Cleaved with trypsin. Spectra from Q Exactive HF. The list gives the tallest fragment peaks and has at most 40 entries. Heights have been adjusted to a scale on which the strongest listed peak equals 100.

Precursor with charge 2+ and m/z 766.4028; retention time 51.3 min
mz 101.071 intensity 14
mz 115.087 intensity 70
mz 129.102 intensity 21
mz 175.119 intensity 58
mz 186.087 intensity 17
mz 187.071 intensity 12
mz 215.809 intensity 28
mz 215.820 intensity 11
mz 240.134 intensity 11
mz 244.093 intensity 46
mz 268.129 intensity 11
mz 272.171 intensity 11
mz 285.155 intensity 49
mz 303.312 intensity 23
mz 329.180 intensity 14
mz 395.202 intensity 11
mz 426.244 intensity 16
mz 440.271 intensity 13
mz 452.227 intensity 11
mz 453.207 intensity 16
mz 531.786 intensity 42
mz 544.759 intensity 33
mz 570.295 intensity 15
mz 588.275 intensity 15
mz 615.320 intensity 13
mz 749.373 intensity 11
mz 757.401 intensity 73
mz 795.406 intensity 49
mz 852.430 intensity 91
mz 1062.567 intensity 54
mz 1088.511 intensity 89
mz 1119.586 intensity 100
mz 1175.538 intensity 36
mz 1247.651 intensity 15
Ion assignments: 175.119 -> y1+ +R; 272.171 -> y2+ +P; 426.244 -> y4+ +PG; 570.295 -> y6+ +GS; 795.406 -> y8+ +PQ; 852.430 -> y9+ +G; 1062.567 -> y11+ +PI; 531.786 -> y11++; 1119.586 -> y12+ +G; 1247.651 -> y13+ +Q; 186.087 -> b2+ +QG; 285.155 -> b3+ +V; 615.320 -> y13-H2O++; 268.129 -> b3-NH3+; 395.202 -> b4-H2O+; 452.227 -> b5-H2O+; 453.207 -> b5-NH3+; 101.071 -> a1+; 757.401 -> parent-H2O++
Shortlist:
  QGVQGPIGPQGSPGPR	0.99
Molecular formula: C65H106N22O21
Error: +0.5 ppm
Backbone bonds with an ion: 10 of 15
Neutral mass: 1530.791 Da
Order not shown by the fragments: Q1-G2, P6-I7, P9-Q10, G11-S12, P13-G14